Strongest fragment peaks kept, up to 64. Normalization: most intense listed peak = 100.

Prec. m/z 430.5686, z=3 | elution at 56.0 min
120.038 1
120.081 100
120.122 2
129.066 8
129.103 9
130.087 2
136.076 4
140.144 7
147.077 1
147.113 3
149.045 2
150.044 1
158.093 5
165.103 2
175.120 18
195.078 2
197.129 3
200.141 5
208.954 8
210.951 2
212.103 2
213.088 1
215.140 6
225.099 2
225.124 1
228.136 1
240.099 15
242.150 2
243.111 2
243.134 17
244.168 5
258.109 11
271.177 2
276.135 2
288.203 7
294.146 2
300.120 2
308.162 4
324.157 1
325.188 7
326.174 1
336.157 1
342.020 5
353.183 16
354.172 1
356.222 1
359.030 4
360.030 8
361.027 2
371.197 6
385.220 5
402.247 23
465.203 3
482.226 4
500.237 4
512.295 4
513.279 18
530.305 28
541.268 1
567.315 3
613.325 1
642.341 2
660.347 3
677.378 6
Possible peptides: {"EQLELFQNIR": "near certain, 99%"}
Mods: none
Theoretical neutral mass: 1288.6776 Da
Protein: GTP-binding protein 4 (GTPBP4, Q9BZE4)
Position in protein: 267-276
Species: Homo sapiens
Measured neutral mass: 1288.684 Da
Order not fixed by the main ion series: E1-Q2
Peak identities:
immonium F: 120.081
y1-NH3: 158.093
y1: 175.120
NI-CO internal: 200.141
LE-CO internal: 215.140
LE-H2O internal: 225.124
NI internal: 228.136
b2-H2O: 240.099
QL internal: 242.150
QN internal: 243.111
LE internal: 243.134
b2: 258.109
y2-NH3: 271.177
FQ internal: 276.135
y2: 288.203
b3-H2O: 353.183
b3-NH3: 354.172
LEL internal: 356.222
b3: 371.197
y3-NH3: 385.220
y3: 402.247
b4-H2O: 482.226
b4: 500.237
y4-H2O: 512.295
y4-NH3: 513.279
y4: 530.305
b5: 613.325
y5-NH3: 660.347
y5: 677.378

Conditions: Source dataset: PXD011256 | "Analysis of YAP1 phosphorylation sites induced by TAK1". Species: Homo sapiens. Sample conditions: strain: HEK293T; material: cells; genotype: Flag-YAP with HA-TAK1 kinase-dead overexpression; extract: anti-Flag immunoprecipitate (YAP). Cleavage enzyme: trypsin. The peptide ions were fragmented by HCD; the mass spectrometer was LTQ Orbitrap Elite.